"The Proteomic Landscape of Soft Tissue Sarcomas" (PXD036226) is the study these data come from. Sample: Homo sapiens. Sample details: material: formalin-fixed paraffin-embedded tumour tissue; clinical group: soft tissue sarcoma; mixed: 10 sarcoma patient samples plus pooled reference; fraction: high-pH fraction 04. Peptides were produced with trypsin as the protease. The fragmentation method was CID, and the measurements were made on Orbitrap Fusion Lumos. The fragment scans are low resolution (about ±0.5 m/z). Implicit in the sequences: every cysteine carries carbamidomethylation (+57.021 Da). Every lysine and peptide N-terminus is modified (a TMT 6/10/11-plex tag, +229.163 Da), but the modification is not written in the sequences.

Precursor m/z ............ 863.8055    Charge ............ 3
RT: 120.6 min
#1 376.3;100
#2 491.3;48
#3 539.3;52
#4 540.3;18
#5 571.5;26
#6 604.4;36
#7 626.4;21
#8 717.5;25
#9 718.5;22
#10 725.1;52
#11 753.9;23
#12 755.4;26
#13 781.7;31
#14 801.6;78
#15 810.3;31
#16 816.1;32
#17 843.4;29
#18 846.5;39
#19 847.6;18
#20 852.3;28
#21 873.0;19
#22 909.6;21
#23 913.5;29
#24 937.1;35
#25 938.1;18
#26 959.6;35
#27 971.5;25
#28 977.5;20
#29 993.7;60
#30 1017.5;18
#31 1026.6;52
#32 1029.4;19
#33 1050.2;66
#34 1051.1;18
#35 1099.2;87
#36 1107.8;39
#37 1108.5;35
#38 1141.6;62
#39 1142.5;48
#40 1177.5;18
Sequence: IEAELQDICN(deam)DVLELLDK [85%]; IEAELQ(deam)DICNDVLELLDK [5%]
Modified residues: deamidation on N10; Formula: C107[13C]8H191N23[15N]2O39S; Calculated monoisotopic mass: 2588.3661 Da; Error: +11.0 ppm; Intensity explained: 53%; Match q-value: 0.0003; Protein: 14-3-3 protein beta/alpha (YWHAB, P31946); Residues: 88-105; Neutral mass: 2588.395 Da
Fragment ions, assuming the first: 376.3 y1, 491.3 y2, 571.5 b8++, 604.4 y3, 717.5 y4, 725.1 y10++, 781.7 y11++, 816.1 b12++, 846.5 y5, 847.6 y5 13C, 913.5 b6, 937.1 b14++, 959.6 y6, 993.7 b15++, 1050.2 b16++, 1107.8 b17++, 1141.6 b8, 1142.5 b8 13C